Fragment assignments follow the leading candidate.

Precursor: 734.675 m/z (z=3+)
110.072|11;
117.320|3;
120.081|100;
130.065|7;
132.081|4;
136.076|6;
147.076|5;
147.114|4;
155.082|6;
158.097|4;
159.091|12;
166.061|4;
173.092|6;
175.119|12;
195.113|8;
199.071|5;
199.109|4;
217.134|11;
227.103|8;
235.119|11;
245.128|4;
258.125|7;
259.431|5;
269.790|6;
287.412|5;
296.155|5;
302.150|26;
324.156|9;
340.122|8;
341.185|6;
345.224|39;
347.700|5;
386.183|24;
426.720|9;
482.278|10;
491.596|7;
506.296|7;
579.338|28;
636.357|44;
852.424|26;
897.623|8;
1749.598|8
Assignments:
* 175.119 = y1 +R
* 345.224 = y3 +GL
* 579.338 = y5 +PH
* 636.357 = y6 +G
* 852.424 = y8 +SE
* 426.720 = y8^2+
* 258.125 = b2 +WA
* 386.183 = b3 +Q
* 155.082 = int(GP)
* 235.119 = int(PH)
* 110.072 = immonium H
* 136.076 = immonium Y
* 159.091 = immonium W
Call: WAQLPHHDSYDSEGPHGLR (confidence 0.90)
Mods: none
Formula: C97H136N30O30
Share of listed intensity explained: 44%
Backbone bonds with an ion: 7 of 18
Taxon: Homo sapiens
Measured neutral mass: 2201.003 Da
Order not fixed by the main ion series: W1-A2, L4-D11, S12-E13, P15-H16, G17-L18

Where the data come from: Organism of origin: Homo sapiens. Fragmentation | HCD.